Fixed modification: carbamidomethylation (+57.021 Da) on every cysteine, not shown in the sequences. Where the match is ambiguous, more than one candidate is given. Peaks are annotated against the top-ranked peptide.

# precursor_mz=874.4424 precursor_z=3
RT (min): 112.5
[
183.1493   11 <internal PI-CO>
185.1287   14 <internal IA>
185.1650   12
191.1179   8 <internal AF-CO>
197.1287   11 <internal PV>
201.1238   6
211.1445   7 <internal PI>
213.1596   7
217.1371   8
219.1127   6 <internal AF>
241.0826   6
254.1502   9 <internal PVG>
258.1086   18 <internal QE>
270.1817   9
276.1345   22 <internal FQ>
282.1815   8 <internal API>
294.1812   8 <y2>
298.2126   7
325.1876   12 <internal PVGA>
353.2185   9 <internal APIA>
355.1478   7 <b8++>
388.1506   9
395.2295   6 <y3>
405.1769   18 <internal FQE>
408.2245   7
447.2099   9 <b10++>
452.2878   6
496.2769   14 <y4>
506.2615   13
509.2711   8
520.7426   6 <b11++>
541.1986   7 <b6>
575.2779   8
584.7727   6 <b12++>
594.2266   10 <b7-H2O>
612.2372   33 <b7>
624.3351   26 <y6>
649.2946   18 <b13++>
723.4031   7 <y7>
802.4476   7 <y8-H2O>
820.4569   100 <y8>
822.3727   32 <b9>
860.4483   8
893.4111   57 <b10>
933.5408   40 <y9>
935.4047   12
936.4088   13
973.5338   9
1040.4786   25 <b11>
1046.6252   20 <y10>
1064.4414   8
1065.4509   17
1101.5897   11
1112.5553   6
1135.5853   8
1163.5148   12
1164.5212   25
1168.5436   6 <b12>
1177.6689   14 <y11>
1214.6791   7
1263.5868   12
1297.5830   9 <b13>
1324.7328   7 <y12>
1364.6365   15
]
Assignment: GGSHSDAPIAFQEFMILPVGATTFK
Match confidence: 99%
Also possible: -
Matched intensity: 70%; Bonds covered: 17 of 24; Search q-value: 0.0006; Specificity: one end was not made by the enzyme

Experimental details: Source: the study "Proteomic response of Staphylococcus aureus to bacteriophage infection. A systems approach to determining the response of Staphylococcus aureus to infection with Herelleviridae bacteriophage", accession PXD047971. The sample was prepared from Staphylococcus aureus. Conditions of this sample: strain: SA191REV (sequence type 239); material: cells; medium: LB. Peptides were produced with trypsin as the protease. Data acquired on Q Exactive HF.